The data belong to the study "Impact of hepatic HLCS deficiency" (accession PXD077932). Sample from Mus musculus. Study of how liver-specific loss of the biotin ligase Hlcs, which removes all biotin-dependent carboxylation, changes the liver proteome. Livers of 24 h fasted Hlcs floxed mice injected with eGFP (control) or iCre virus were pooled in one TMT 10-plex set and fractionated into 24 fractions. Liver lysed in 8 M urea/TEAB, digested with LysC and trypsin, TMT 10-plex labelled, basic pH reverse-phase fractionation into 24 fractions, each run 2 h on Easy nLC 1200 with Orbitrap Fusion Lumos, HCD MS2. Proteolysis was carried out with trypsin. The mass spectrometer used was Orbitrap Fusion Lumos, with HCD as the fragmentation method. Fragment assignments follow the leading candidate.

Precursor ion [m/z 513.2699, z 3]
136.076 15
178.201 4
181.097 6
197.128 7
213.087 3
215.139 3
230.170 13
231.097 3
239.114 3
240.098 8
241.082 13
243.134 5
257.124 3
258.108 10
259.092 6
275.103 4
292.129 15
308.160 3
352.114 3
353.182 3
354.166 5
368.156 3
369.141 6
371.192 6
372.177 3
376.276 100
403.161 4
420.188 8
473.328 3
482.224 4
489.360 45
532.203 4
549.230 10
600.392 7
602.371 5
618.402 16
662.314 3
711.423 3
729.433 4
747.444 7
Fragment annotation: y1 +K[+229.1629] 376.276 | y2 +I 489.360 | y3 +E 618.402 | y4 +E 747.444 | b2 +YQ 292.129 | b3 +Q 420.188 | b4 +E 549.230 | b5 +L 662.314 | y3-18 600.392 | y4-18 729.433 | b2-17 275.103 | b3-17 403.161 | b4-17 532.203 | internal EL-28 215.139 | internal EE-28 231.097 | internal QE-18 240.098 | internal EE-18 241.082 | internal EL 243.134 | internal QQ 257.124 | internal QE 258.108 | internal EE 259.092 | internal QEL-18 353.182 | internal ELE-18 354.166 | internal QEL 371.192 | internal ELE 372.177 | imm Y 136.076 | whole tag 230.170
First choice: YQQELEEEIK[+229.1629]
Chance of being right: 0.99
Mods: a TMT 6/10/11-plex tag on K10
Chemical formula: C65[13C]4H109N14[15N]O24
Calculated mass: 1536.7874 Da
Mass error: +0.3 ppm
Protein match: Atlastin-3 (Atl3, Q91YH5)
Protein positions: 413-422
Precursor neutral mass: 1536.788 Da